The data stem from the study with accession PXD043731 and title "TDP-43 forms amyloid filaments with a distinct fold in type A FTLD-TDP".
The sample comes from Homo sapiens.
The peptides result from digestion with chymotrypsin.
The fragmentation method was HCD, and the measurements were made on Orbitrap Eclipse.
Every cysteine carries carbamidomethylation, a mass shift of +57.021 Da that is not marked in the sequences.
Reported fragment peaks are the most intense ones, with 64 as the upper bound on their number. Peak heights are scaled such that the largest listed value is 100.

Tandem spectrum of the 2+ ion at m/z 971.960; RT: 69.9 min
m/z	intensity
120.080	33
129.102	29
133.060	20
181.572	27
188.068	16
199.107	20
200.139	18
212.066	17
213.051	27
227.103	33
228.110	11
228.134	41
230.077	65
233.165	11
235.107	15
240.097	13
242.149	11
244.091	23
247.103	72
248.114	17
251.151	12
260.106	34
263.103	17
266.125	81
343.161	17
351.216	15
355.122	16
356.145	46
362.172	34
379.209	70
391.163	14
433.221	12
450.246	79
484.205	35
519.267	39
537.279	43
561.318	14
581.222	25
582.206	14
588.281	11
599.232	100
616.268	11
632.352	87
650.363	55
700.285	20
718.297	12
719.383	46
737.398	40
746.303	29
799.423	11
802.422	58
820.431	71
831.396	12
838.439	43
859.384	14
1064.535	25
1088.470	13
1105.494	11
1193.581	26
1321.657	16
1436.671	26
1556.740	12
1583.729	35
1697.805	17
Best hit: GAHLASISTPEEQDFINN, probability 99%
Modified residues: none
Matched intensity: 75%
Bond coverage: 14 of 17
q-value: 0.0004
Source protein: Brevican core protein (BCAN, Q96GW7)
Species: Homo sapiens
Observed mass: 1941.905 Da
Cleavage: one end was not made by the enzyme
Stretches of unproven order: G1-H3, P10-E11
Interpreted peaks:
120.080: imm(F)
133.060: y1
199.107: int. TP
200.139: int. IN-CO
227.103: int. PE
228.134: int. IN
230.077: y2-NH3
235.107: int. DF-CO
244.091: int. QD
247.103: y2
248.114: b3-H2O
251.151: int. HL
263.103: int. DF
266.125: b3
343.161: y3-NH3
351.216: a4
356.145: int. PEE
379.209: b4
391.163: int. QDF
450.246: b5
484.205: int. PEEQ
519.267: b6-H2O
537.279: b6
588.281: b12-H2O++
599.232: int. PEEQD
632.352: b7-H2O
650.363: b7
719.383: b8-H2O
737.398: b8
746.303: int. PEEQDF
820.431: b9-H2O
838.439: b9
1064.535: b11
1088.470: y9-NH3
1105.494: y9
1193.581: b12
1321.657: b13
1436.671: b14
1583.729: b15